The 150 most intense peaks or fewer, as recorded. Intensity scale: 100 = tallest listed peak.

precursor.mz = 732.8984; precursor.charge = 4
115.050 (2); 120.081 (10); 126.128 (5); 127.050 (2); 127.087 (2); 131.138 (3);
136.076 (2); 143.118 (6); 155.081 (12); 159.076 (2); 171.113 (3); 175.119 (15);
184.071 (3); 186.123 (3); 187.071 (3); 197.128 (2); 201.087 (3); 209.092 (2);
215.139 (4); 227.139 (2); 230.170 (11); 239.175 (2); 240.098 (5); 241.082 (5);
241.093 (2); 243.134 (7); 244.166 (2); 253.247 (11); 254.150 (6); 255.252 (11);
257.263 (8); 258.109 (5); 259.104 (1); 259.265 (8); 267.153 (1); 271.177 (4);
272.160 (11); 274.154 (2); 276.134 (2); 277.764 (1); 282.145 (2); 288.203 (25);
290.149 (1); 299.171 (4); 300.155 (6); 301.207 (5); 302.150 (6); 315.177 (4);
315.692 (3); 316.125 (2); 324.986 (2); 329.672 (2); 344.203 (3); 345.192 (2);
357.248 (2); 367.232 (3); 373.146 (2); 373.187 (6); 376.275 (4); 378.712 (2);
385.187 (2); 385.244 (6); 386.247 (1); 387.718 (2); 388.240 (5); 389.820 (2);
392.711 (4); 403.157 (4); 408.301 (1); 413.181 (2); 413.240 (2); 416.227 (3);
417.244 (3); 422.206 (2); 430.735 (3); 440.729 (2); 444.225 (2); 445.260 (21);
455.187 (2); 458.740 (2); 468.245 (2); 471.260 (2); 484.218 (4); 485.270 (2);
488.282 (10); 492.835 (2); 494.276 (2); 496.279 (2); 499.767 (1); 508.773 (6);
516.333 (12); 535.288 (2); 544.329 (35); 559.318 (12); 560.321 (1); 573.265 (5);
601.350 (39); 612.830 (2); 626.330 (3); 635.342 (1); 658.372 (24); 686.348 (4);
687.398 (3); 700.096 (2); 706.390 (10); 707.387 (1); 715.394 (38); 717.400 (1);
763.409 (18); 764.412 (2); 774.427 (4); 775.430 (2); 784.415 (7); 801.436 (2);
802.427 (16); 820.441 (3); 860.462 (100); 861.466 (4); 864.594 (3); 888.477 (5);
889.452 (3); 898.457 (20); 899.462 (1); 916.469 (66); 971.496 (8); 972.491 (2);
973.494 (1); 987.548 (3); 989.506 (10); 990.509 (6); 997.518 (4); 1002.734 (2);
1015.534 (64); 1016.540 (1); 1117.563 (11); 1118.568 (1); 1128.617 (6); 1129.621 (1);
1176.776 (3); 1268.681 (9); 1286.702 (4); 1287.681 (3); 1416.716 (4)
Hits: {"(tmt)-ASGVGGGSNVLTGLIEGLQEPGFAAELR": "firm, 99%"}
Chemical formula: C125[13C]4H211N34[15N]O42
Calculated mass: 2927.5555 Da
Precursor mass error: +3.1 ppm
Protein's organism: Pisum sativum
Residues the ladder does not order: T12-I15, E16-L18
Peak labels:
115.050  int GG
120.081  F immonium
126.128  tag reporter
127.087  int PG-CO
131.138  tag reporter
143.118  int GL-CO
155.081  int PG
159.076  int TG
171.113  int GL
175.119  y1
187.071  int EG
197.128  int LT-H2O
201.087  int AE
215.139  int LT
230.170  tag ion
240.098  int QE-H2O
241.093  int GSN-H2O
243.134  int IE
254.150  int LTG-H2O
258.109  int QE
259.104  int GSN
271.177  y2-NH3
272.160  int LTG
276.134  int GFA
282.145  int IEG-H2O
288.203  y2
290.149  int FAA
299.171  int GLQ
300.155  int IEG
301.207  b1
302.150  int PGF
316.125  int GGSN
373.187  int PGFA
385.244  int LTGL
386.247  int LTGL M+1
388.240  b2
413.240  int GLIE
417.244  y3
430.735  y8++
444.225  int PGFAA
445.260  b3
468.245  int LQEP
471.260  y4-NH3
488.282  y4
516.333  a4
544.329  b4
559.318  y5
560.321  y5 M+1
573.265  int PGFAAE
601.350  b5
658.372  b6
687.398  a7
706.390  y6
707.387  y6 M+1
715.394  b7
763.409  y7
764.412  y7 M+1
774.427  a8
775.430  a8 M+1
784.415  b8-H2O
802.427  b8
860.462  y8
861.466  y8 M+1
888.477  a9
898.457  b9-H2O
899.462  b9-H2O M+1
916.469  b9
971.496  y9-H2O
972.491  y9-H2O M+1
973.494  y9-H2O M+2
987.548  a10
989.506  y9
990.509  y9 M+1
997.518  b10-H2O
1015.534  b10
1016.540  b10 M+1
1117.563  y10
1118.568  y10 M+1
1128.617  b11
1129.621  b11 M+1
1268.681  b13-H2O
1416.716  y13

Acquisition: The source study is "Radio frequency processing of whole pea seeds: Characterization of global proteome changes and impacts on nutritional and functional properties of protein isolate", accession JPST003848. Species: Lathyrus oleraceus subsp. oleraceus. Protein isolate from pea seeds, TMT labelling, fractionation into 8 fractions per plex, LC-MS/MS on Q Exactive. Sample details: material: seed protein isolate. The digesting enzyme was trypsin. MS instrument: Q Exactive.